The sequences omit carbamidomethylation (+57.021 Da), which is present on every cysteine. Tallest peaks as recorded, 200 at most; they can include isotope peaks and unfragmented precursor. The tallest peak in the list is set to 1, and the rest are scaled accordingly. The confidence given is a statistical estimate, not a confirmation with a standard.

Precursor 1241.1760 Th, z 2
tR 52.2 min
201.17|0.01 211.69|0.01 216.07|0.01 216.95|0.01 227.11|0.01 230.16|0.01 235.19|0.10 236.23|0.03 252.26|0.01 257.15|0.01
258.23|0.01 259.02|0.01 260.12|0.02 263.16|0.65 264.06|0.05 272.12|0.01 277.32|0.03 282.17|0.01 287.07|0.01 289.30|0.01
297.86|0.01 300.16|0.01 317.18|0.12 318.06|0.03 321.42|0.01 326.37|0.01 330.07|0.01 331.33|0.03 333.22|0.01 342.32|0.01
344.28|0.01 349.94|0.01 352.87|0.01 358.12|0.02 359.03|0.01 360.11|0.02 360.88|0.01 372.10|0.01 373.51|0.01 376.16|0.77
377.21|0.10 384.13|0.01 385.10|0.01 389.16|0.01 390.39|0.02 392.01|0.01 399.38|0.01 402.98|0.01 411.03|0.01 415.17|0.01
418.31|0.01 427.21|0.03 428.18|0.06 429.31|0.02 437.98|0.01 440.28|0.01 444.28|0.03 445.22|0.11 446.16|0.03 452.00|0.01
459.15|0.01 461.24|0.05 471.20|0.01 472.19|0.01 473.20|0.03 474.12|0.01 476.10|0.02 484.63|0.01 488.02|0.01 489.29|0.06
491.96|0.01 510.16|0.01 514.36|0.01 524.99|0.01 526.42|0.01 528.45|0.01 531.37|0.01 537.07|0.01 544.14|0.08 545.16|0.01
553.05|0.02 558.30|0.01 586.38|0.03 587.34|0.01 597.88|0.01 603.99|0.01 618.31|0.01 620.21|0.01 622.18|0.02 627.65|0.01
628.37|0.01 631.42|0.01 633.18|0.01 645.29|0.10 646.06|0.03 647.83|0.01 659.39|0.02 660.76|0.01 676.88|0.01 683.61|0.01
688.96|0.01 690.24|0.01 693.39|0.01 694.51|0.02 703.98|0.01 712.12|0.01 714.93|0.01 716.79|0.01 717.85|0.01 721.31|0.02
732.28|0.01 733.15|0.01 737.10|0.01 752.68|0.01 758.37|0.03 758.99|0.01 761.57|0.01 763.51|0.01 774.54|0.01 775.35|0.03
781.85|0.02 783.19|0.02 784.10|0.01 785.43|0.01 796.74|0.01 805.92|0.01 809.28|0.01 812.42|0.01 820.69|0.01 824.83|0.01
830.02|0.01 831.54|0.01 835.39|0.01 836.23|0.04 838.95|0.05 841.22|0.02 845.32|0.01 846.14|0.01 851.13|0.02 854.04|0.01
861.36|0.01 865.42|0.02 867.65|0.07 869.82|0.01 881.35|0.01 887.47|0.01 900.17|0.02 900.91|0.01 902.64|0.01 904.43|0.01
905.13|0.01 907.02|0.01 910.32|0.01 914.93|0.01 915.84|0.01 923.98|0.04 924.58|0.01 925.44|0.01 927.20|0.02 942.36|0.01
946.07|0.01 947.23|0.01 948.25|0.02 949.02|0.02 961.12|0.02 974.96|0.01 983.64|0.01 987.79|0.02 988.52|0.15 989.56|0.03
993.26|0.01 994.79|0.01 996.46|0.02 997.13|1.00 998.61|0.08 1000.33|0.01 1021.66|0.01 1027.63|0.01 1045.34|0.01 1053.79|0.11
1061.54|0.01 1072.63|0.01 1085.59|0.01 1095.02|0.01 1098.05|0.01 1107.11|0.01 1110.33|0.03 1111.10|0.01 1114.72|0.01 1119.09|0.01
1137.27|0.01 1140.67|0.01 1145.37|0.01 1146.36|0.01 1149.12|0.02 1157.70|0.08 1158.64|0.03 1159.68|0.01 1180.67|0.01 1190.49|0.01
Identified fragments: 317.18: y3+ | 445.22: y4+ | 544.14: y5+ | 645.29: y6+ | 758.37: y7+ | 1157.70: y10+ | 997.13: y17++ | 1053.79: y18++ | 263.16: b2+ | 376.16: b3+ | 489.29: b4+ | 586.38: b5+ | 427.21: y4-H2O+ | 428.18: y4-NH3+ | 235.19: a2+ | 461.24: a4+ | 377.21: b3+ M+1 | 429.31: y4-NH3+ M+1 | 446.16: y4+ M+1 | 545.16: y5+ M+1 | 587.34: b5+ M+1 | 1158.64: y10+ M+1
Top candidate: VYLLPPYTYVDRNEITVQGLK (confident, 99%)
Mods: none
Monoisotopic mass: 2480.3315 Da
Precursor error: +2.4 ppm
Bonds covered: 10 of 20
Taxon: Bacillus subtilis
Measured neutral mass: 2480.337 Da
Order taken from the database: V1-Y2, P6-D11, R12-E14, G19-K21

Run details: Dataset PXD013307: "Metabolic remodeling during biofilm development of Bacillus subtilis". The origin of the sample is Bacillus subtilis subsp. subtilis NCIB 3610 = ATCC 6051 = DSM 10. Sample details: strain: NCIB 3610; material: pellicle biofilm cells; time: 28 h. For digestion, trypsin was used. The spectra were recorded with HCD fragmentation. Fragment masses are of low resolution, good to about 0.5 m/z.